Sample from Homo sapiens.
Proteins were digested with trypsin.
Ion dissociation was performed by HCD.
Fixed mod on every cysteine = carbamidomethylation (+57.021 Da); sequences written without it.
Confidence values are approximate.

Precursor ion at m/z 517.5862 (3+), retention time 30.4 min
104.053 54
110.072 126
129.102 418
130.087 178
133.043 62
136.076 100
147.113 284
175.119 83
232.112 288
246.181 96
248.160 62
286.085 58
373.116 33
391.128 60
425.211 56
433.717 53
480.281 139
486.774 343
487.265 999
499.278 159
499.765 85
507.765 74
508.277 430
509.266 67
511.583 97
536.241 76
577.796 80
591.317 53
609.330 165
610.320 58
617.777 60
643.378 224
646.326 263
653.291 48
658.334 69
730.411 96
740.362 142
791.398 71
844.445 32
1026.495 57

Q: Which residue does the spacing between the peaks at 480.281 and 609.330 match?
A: The gap equals 129.049 and corresponds to glutamate (E), which has a residue mass of 129.043.

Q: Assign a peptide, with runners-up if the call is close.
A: CVHKATNMEYAVK
Confidence: 99%

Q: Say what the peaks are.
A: 104.053 (Imm-M) | 110.072 (Imm-H) | 129.102 (y1-H2O+) | 130.087 (y1-NH3+) | 133.043 (a1+) | 136.076 (Imm-Y) | 147.113 (y1+) | 232.112 (a2+) | 246.181 (y2+) | 480.281 (y4+) | 511.583 (p-H2O+++) | 536.241 (b9++) | 577.796 (y10++) | 591.317 (y5-H2O+) | 609.330 (y5+) | 617.777 (b10++) | 646.326 (y11++) | 653.291 (b11++) | 740.362 (y6+) | 1026.495 (y9+)

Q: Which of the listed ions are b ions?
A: b9, b10 and b11.

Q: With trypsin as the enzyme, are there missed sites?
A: Yes: after K4 (1 in all).